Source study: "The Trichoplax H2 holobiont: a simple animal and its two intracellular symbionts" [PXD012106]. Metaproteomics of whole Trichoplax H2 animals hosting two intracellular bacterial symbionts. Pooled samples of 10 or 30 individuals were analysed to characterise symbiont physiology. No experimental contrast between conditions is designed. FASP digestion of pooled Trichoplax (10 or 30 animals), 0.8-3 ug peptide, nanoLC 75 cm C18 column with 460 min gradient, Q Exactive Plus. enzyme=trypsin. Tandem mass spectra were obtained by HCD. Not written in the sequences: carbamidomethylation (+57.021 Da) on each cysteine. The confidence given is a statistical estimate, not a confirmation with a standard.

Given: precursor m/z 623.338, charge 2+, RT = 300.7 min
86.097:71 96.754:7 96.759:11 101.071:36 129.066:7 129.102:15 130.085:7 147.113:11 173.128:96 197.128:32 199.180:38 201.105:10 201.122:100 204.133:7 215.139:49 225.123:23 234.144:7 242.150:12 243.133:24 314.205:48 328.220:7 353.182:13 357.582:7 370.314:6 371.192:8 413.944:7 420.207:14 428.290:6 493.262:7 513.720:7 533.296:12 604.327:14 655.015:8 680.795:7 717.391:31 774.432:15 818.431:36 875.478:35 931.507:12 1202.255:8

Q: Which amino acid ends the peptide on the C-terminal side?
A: Lysine, symbol K.

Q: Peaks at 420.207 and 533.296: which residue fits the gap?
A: The difference is 113.089, which corresponds to leucine or isoleucine (L/I), residue mass 113.084.

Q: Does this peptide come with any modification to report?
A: No, nothing to report.

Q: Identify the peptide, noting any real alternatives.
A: ELQTGLAIDASK
Estimated confidence: confident

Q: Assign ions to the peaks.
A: immonium L/I (86.097); immonium Q (101.071); y1-H2O (129.102); y1-NH3 (130.085); y1 (147.113); a2 (215.139); b2-H2O (225.123); y2 (234.144); internal GLA (242.150); b2 (243.133); b3-H2O (353.182); b3 (371.192); y4 (420.207); y10-H2O++ (493.262); y5 (533.296); y6 (604.327); y8 (774.432); y9 (875.478)